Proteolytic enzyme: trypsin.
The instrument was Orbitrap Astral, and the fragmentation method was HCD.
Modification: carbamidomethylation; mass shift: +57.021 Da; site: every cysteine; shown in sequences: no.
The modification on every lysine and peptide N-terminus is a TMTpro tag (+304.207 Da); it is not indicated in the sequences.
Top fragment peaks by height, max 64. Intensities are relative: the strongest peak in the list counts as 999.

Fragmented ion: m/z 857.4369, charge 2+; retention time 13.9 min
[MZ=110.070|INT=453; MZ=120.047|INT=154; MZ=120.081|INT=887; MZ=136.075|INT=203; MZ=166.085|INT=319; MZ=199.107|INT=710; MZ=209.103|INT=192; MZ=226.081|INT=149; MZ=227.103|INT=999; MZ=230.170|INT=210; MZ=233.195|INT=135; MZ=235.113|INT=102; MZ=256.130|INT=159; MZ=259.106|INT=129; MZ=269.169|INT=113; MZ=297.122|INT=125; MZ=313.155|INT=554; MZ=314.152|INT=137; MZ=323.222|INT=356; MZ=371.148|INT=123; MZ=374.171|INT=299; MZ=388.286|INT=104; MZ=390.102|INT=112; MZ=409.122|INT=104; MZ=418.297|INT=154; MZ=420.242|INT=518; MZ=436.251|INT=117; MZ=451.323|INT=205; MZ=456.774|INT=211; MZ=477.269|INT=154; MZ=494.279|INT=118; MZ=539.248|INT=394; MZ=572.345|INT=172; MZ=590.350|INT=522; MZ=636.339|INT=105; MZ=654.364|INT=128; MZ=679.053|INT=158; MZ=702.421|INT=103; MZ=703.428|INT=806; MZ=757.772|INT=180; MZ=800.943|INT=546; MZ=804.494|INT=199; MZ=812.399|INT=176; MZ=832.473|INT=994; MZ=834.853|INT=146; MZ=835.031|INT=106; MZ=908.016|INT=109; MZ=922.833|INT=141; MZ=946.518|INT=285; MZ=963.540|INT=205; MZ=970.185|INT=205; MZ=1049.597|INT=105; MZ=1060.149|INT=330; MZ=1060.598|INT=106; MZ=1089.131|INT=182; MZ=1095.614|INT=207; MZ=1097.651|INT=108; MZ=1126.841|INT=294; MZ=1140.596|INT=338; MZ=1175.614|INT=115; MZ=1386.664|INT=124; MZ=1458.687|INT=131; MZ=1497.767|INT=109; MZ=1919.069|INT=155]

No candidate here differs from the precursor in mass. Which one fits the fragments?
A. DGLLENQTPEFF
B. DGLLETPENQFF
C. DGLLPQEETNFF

Best fit: A

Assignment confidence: 0.99
Ion assignments:
* 120.081 = immonium F
* 166.085 = y1
* 313.155 = y2
* 374.171 = internal PEF
* 420.242 = b1
* 477.269 = b2
* 539.248 = y4
* 572.345 = b3-H2O
* 590.350 = b3
* 703.428 = b4
* 832.473 = b5
* 946.518 = b6
* 1175.614 = b8